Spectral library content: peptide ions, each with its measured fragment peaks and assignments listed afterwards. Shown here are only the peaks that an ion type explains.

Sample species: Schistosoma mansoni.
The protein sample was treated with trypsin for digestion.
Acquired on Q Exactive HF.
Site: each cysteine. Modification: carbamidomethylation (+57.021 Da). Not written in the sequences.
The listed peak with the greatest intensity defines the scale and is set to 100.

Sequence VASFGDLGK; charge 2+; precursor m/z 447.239
```text
72.081(100%) (immonium V)
84.081(7%) (immonium K-17)
86.097(53%) (immonium L/I)
120.080(13%) (immonium F)
129.102(11%) (y1-18)
130.086(5%) (y1-17)
143.117(40%) (a2)
147.112(9%) (y1)
171.112(23%) (b2)
204.134(10%) (y2)
207.112(7%) (SF-28 internal)
235.107(3%) (SF internal)
258.144(2%) (b3)
317.218(16%) (y3)
320.124(3%) (FGD internal)
407.156(7%) (SFGD internal)
432.245(3%) (y4)
489.265(15%) (y5)
636.336(4%) (y6)
723.366(27%) (y7)
794.401(14%) (y8)
```
Confidence: 0.99

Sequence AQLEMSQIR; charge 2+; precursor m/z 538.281
```text
84.045(4%) (immonium E-18)
86.097(28%) (immonium L/I)
101.071(2%) (immonium Q)
102.055(2%) (immonium E)
104.053(1%) (immonium M)
172.108(2%) (a2)
175.118(8%) (y1)
183.076(21%) (b2-17)
200.102(32%) (b2)
215.138(3%) (LE-28 internal)
216.097(2%) (SQ internal)
243.133(3%) (LE internal)
271.176(1%) (y2-17)
288.202(1%) (y2)
313.186(2%) (b3)
416.263(4%) (y3)
503.293(13%) (y4)
616.319(2%) (y5-18)
634.333(39%) (y5)
745.365(7%) (y6-18)
746.353(1%) (y6-17)
763.374(54%) (y6)
876.459(100%) (y7)
987.496(11%) (y8-17)
```
Confidence: 0.99

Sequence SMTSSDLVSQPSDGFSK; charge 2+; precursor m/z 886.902
```text
129.102(3%) (y1-18)
171.076(3%) (TS-18 internal)
189.087(2%) (TS internal)
191.084(11%) (a2)
213.160(1%) (LV internal)
219.079(11%) (b2)
234.144(6%) (y2)
300.119(2%) (PSD internal)
302.116(3%) (b3-18)
320.127(4%) (b3)
328.185(2%) (DLV internal)
357.139(2%) (PSDG internal)
381.212(2%) (y3)
389.148(3%) (b4-18)
391.144(5%) (TSSD internal)
407.159(2%) (b4)
438.233(19%) (y4)
476.178(2%) (b5-18)
553.258(5%) (y5)
591.205(6%) (b6-18)
640.292(2%) (y6)
719.338(3%) (y7-18)
737.344(100%) (y7)
848.381(12%) (y8-17)
952.435(49%) (y9)
1051.505(18%) (y10)
1164.595(9%) (y11)
1279.605(7%) (y12)
```
Confidence: 0.99

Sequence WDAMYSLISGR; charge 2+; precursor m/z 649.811
```text
136.075(58%) (immonium Y)
159.092(51%) (immonium W)
302.113(44%) (b2)
373.151(22%) (b3)
545.340(23%) (y5)
632.372(22%) (y6)
795.433(100%) (y7)
926.473(42%) (y8)
997.514(93%) (y9)
1112.539(38%) (y10)
```
Confidence: 0.99

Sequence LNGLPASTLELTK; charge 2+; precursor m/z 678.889
```text
129.102(2%) (y1-18)
141.102(2%) (PA-28 internal)
147.112(3%) (y1)
169.097(4%) (PA internal)
172.071(5%) (NG internal)
200.139(3%) (a2)
211.107(4%) (b2-17)
228.134(18%) (b2)
256.128(2%) (PAS internal)
257.160(2%) (a3)
267.144(9%) (b3-18)
268.128(3%) (b3-17)
285.155(57%) (b3)
344.181(2%) (TLE internal)
357.175(4%) (PAST internal)
361.245(3%) (y3)
370.244(9%) (a4)
380.229(2%) (b4-18)
398.239(2%) (b4)
470.261(3%) (PASTL internal)
490.286(6%) (y4)
599.302(12%) (PASTLE internal)
603.371(3%) (y5)
704.418(4%) (y6)
791.449(8%) (y7)
862.488(7%) (y8)
941.533(8%) (y9-18)
959.538(100%) (y9)
1072.617(1%) (y10)
1129.646(8%) (y11)
```
Confidence: 0.99